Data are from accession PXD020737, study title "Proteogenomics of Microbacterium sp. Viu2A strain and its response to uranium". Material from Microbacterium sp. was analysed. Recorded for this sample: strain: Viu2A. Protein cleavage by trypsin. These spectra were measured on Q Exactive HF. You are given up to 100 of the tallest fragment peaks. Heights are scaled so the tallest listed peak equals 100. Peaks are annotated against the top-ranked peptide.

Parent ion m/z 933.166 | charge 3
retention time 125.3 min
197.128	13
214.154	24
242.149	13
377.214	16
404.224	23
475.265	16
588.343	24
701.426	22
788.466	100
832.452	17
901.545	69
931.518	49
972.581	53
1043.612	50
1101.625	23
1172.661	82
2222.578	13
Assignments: 404.224 y4; 475.265 y5; 588.343 y6; 701.426 y7; 788.466 y8; 901.545 y9; 972.581 y10; 1043.612 y11; 1172.661 y12; 242.149 b2; 214.154 a2
Top candidate: QIAETKQADLNANDIEAAISIIAGTAR
Estimated probability: 0.90
Modified residues: none; Monoisotopic mass: 2796.4618 Da; Share of listed intensity explained: 78%; Protein: 50S ribosomal protein L11 (rplK, A0ACD4B4N3); Measured neutral mass: 2796.476 Da; Stretches of unproven order: Q1-I2, A3-I15, G24-R27